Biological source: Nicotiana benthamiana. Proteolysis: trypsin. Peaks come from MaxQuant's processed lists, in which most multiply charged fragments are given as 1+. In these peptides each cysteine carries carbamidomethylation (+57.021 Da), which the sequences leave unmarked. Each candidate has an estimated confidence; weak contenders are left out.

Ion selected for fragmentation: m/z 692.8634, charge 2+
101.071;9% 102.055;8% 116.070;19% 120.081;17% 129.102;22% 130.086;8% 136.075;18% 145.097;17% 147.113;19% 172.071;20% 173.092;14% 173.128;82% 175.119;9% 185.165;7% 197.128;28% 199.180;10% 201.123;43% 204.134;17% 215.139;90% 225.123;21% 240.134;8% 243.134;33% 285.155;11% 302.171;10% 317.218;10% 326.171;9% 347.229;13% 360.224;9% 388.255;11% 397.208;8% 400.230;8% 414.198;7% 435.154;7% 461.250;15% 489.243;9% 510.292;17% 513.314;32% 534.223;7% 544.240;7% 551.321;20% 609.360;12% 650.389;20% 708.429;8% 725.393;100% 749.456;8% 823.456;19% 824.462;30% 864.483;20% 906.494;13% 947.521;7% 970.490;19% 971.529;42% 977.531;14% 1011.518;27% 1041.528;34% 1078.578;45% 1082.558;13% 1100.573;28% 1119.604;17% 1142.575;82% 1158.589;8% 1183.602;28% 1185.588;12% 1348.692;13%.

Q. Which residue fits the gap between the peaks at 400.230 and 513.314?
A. Measured gap 113.084 versus residue mass 113.084: a match to leucine or isoleucine (L/I).

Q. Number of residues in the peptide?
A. Length: 12 residues.

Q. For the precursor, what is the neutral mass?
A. (m/z − 1.00728) × 2 = 1383.712 Da.

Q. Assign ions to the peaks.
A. 101.071 imm Q, 102.055 imm E, 120.081 imm F, 172.071 b2, 175.119 y1, 285.155 b3, 326.171 int PDL, 400.230 y3, 414.198 b4, 513.314 y4, 544.240 b5-NH3, 725.393 y6, 824.462 y7, 971.529 y8, 1082.558 b10, 1100.573 y9

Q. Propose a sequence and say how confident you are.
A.
1. GNIEFVPDLPQR (confidence 99%)

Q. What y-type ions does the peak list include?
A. y1, y3, y4, y6, y7, y8 and y9.